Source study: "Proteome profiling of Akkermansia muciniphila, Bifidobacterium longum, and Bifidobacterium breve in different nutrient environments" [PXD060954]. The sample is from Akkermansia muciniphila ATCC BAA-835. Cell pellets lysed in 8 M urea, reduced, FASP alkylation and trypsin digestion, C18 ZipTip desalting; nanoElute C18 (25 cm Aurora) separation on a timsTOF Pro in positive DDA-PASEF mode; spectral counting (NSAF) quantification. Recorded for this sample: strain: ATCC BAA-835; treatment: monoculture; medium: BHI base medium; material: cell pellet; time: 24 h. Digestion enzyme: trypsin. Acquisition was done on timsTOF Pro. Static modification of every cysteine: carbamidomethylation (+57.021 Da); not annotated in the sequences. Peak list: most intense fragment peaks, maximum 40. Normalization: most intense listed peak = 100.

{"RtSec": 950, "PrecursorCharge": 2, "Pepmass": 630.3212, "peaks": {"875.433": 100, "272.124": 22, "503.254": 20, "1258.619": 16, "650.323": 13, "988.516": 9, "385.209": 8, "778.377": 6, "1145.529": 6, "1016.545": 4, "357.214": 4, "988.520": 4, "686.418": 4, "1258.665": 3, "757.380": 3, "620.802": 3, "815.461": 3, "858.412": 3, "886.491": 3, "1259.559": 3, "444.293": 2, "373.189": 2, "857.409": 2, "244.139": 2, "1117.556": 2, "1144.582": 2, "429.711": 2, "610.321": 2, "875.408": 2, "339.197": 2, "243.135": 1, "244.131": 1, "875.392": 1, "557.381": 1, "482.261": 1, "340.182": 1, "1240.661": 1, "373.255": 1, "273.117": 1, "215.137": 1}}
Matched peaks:
503.254 → y5
650.323 → y6
778.377 → y7
875.433 → y8
988.520 → y9
1117.556 → y10
272.124 → b3
385.209 → b4
482.261 → b5
610.321 → b6
757.380 → b7
244.139 → y2-18
858.412 → y8-17
429.711 → y8-17^2+
244.131 → a3
357.214 → a4
215.137 → internal-EL-28
243.135 → internal-EL
340.182 → internal-ELP
ID: AAELPQFPGSSR [99%]
PTMs: none; Explained intensity: 73%; Backbone bonds with an ion: 6 of 11; Measured neutral mass: 1258.628 Da; Order not shown by the fragments: P8-R12